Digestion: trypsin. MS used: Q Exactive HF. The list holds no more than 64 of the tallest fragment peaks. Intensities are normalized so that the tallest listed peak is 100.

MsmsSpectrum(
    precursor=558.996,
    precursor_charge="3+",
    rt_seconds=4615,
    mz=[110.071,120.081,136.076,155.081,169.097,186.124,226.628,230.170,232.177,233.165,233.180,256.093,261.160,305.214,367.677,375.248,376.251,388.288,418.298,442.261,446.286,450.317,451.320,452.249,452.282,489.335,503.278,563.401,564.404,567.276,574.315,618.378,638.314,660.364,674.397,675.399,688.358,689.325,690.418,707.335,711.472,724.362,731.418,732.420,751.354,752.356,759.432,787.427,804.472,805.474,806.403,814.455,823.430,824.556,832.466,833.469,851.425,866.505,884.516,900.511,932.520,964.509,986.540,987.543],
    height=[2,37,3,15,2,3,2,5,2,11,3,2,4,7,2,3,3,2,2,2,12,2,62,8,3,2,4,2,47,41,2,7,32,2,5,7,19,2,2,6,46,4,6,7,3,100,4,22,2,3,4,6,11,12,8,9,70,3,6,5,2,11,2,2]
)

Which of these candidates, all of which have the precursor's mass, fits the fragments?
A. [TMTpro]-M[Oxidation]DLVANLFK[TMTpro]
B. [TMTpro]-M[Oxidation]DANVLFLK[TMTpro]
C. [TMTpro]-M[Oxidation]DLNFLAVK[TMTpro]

Option: B; peptide: [TMTpro]-M[Oxidation]DANVLFLK[TMTpro]. b and y ions matched in the spectrum: 5 for A, 10 for B and 3 for C.

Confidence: high
Peaks accounted for: 120.08 (Imm-F) | 233.17 (internal LF-CO) | 261.16 (internal LF) | 305.21 (whole tag) | 451.32 (y1) | 452.25 (b1) | 503.28 (b2-CH4SO) | 564.40 (y2) | 567.28 (b2) | 574.32 (b3-CH4SO) | 638.31 (b3) | 688.36 (b4-CH4SO) | 711.47 (y3) | 724.36 (a4) | 752.36 (b4) | 787.43 (b5-CH4SO) | 823.43 (a5) | 824.56 (y4) | 851.43 (b5) | 900.51 (b6-CH4SO) | 964.51 (b6)